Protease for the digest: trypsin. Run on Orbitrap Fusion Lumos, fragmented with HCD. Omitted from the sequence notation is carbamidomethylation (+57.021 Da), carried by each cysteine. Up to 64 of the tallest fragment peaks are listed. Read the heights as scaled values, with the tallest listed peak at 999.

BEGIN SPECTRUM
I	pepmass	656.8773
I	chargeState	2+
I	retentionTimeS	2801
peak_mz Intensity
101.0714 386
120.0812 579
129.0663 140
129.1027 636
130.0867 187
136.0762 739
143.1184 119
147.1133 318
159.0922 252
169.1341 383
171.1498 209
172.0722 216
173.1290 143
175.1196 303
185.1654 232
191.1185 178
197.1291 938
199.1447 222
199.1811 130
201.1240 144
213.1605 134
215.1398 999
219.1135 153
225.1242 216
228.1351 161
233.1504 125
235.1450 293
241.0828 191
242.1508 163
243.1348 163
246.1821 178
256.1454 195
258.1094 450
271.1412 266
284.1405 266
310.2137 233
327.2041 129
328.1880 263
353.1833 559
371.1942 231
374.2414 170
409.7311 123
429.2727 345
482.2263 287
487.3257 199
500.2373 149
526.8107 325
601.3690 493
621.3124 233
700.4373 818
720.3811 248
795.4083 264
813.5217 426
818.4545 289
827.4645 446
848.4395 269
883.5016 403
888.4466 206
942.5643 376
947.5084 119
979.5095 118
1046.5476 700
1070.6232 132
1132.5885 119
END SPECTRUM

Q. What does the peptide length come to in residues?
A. It contains 11 residues.

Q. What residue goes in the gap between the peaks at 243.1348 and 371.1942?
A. A residue mass of 128.0586, that of glutamine (Q), matches the observed gap of 128.0594.

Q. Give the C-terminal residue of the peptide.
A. K, that is, lysine.

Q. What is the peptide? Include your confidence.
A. {"EIQEIVNLQVK": 0.99}

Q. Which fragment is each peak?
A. Q immonium = 101.0714, y1-H2O = 129.1027, y1-NH3 = 130.0867, y1 = 147.1133, a2 = 215.1398, b2-H2O = 225.1242, b2 = 243.1348, y2 = 246.1821, internal IVN = 327.2041, b3-H2O = 353.1833, b3 = 371.1942, y3 = 374.2414, b4-H2O = 482.2263, y4 = 487.3257, b4 = 500.2373, y9-H2O++ = 526.8107, y5 = 601.3690, y6 = 700.4373, y7 = 813.5217, y8 = 942.5643, y9 = 1070.6232

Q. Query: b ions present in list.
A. b2, b3 and b4.